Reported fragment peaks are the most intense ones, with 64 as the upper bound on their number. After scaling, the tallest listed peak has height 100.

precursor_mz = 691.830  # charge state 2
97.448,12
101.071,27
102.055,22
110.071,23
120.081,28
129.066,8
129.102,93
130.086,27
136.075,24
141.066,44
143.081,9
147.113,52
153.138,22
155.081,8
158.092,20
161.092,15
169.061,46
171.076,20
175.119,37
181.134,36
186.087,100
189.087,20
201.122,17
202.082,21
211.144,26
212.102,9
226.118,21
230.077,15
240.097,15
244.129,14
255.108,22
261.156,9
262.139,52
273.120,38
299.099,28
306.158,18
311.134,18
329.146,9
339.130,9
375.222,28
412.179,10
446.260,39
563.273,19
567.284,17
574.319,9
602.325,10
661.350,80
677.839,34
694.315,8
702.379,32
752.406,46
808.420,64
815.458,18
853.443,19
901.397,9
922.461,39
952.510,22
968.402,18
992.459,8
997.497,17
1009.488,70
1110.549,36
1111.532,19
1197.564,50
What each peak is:
* 147.113 = y1 +K
* 262.139 = y2 +D
* 375.222 = y3 +L
* 446.260 = y4 +A
* 574.319 = y5 +Q
* 661.350 = y6 +S
* 808.420 = y7 +F
* 922.461 = y8 +N
* 1009.488 = y9 +S
* 1110.549 = y10 +T
* 1197.564 = y11 +S
* 186.087 = b2 +AN
* 273.120 = b3 +S
* 129.102 = y1-H2O
* 130.086 = y1-NH3
* 244.129 = y2-H2O
* 992.459 = y9-NH3
* 169.061 = b2-NH3
* 255.108 = b3-H2O
* 158.092 = a2
* 161.092 = int(ST-CO)
* 171.076 = int(ST-H2O)
* 189.087 = int(ST)
* 202.082 = int(NS)
* 101.071 = Q immonium
* 120.081 = F immonium
Candidate: ANSTSNFSQALDK (99%)
Modified residues: none
Calculated mass: 1381.6474 Da
Share of listed intensity explained: 58%
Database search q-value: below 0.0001
Precursor neutral mass: 1381.645 Da

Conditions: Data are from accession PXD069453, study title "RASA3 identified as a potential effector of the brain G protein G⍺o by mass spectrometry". Sample origin: Mus musculus. The sample: material: whole brain lysate immunoprecipitate; treatment: anti-Gαo IP, GDP; dose: 100 µM nucleotide; extract: gel plug in-gel tryptic digest. Proteolysis: trypsin. MS instrument: Q Exactive Plus | fragmentation: HCD.